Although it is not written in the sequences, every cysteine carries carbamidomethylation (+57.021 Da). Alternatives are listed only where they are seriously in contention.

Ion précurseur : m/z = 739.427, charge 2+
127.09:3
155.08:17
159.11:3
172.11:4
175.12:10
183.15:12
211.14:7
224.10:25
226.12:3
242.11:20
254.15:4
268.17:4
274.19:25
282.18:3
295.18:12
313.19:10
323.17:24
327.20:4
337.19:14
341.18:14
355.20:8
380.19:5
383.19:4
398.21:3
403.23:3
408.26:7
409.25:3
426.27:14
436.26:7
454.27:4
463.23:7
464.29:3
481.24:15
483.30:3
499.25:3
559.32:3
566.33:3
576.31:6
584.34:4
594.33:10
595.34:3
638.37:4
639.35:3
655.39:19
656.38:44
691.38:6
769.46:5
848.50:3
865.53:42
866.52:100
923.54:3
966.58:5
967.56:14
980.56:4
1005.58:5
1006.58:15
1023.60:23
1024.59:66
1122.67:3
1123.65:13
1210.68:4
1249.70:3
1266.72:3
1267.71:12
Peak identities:
866.52 → y8
1024.59 → y10
656.38 → y6
224.10 → int(PGS-H2O)
274.19 → y2
242.11 → int(PGS)
155.08 → int(PG)
1006.58 → y10-H2O
337.19 → b4-H2O
341.18 → int(PGSV)
426.27 → a5
967.56 → y9
1123.65 → y11
1267.71 → y13
183.15 → a2
175.12 → y1
594.33 → b7-H2O
355.20 → b4
211.14 → b2
436.26 → b5-H2O
691.38 → b8-H2O
769.46 → y7
268.17 → b3
327.20 → a4
383.19 → int(PGVQ(deam))
454.27 → b5
1210.68 → y12
254.15 → int(PGV)
639.35 → y6-NH3
403.23 → y3
409.25 → int(TPLP)
127.09 → int(PG-CO)
398.21 → int(PGSVG)
1249.70 → y13-H2O
499.25 → int(PGSVGT)
559.32 → y5
464.29 → int(PLPGV)
Best match: LPGSVGTPLPGVQ(deam)VR (99%)
PTMs: deamidation on Q13
Elemental formula: C66H112N18O20
Backbone bonds with an ion: 12 of 14
Protein: Malonate--CoA ligase ACSF3, mitochondrial (ACSF3, Q4G176)
Residues: 374-388
Protein's organism: Homo sapiens
Order taken from the database: L1-P2, G11-V12

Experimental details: Organism(s): Homo sapiens. The digesting enzyme was trypsin. Fragmentation technique: HCD.